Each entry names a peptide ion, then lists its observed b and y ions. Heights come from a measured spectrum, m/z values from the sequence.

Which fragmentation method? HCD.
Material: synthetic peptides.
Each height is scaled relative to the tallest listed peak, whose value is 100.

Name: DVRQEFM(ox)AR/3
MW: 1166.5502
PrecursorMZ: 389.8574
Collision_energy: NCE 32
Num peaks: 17
175.119 77 y1
186.106 3 b3++
215.103 15 b2
246.156 100 y2
250.135 3 b4++
270.634 5 y4++
314.656 4 b5++
371.204 49 b3
393.191 89 y3
477.235 49 y7++
499.262 41 b4
526.769 4 y8++
540.260 24 y4
628.305 64 b5
669.302 4 y5
775.373 8 b6
797.361 3 y6

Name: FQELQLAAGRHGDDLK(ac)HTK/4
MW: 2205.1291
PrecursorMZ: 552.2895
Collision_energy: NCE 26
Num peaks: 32
147.113 11 y1
248.160 3 y2
276.134 35 b2
334.708 2 y5++
385.219 2 y3
405.177 12 b3
459.573 8 y12+++
475.241 1 b13+++
478.246 2 y8++
483.252 16 y13+++
518.261 13 b4
520.946 14 y14+++
551.278 2 b15+++
555.325 2 y4
563.632 9 y15+++
601.327 23 y16+++
624.826 2 y10++
644.341 100 y17+++
646.320 24 b5
653.337 28 y11++
653.666 4 b17+++
668.409 5 y5
687.027 26 y18+++
687.348 16 b18+++
688.855 98 y12++
724.374 100 y13++
759.404 9 b6
769.871 5 b14++
780.916 60 y14++
783.436 5 y6
844.945 16 y15++
901.478 5 b8

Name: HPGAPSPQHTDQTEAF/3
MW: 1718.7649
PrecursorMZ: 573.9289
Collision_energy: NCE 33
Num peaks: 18
166.086 100 y1
230.619 1 b5++
235.119 56 b2
237.123 33 y2
274.135 9 b6++
292.140 1 b3
363.178 12 b4
455.220 2 b9++
505.744 4 b10++
547.262 6 b6
563.257 10 b11++
627.286 16 b12++
677.810 8 b13++
742.332 16 b14++
743.334 3 y14++
772.374 5 b8
777.850 5 b15++
909.433 3 b9

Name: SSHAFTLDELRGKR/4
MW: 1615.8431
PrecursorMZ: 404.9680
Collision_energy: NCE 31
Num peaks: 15
175.119 18 y1
312.130 9 b3
315.214 22 y5++
360.235 3 y3
379.735 31 y6++
383.167 14 b4
437.249 100 y7++
481.600 2 y12+++
493.791 47 y8++
510.611 2 y13+++
530.236 8 b5
544.315 16 y9++
617.849 3 y10++
631.283 8 b6
653.367 5 y11++

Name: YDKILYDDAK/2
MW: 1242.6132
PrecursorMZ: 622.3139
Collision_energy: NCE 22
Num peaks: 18
147.113 10 y1
218.150 87 y2
279.098 16 b2
333.177 26 y3
407.193 42 b3
448.204 14 y4
483.269 100 y8++
520.277 71 b4
540.782 27 y9++
611.267 48 y5
633.361 33 b5
724.351 99 y6
796.424 8 b6
837.435 74 y7
911.451 19 b7
965.530 16 y8
1026.478 69 b8
1097.515 11 b9

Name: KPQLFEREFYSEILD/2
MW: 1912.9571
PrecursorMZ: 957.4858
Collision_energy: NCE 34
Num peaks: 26
134.045 1 y1
226.155 20 b2
247.129 20 y2
354.214 7 b3
360.213 2 y3
450.259 2 b7++
467.298 6 b4
514.780 4 b8++
588.314 10 b9++
614.366 3 b5
669.846 15 b10++
713.362 22 b11++
743.409 3 b6
777.883 100 b12++
834.425 25 b13++
890.967 6 b14++
899.510 1 b7
1028.552 2 b8
1171.563 3 y9
1175.621 4 b9
1300.606 3 y10
1338.684 3 b10
1425.716 2 b11
1447.674 2 y11
1554.759 4 b12
1560.758 2 y12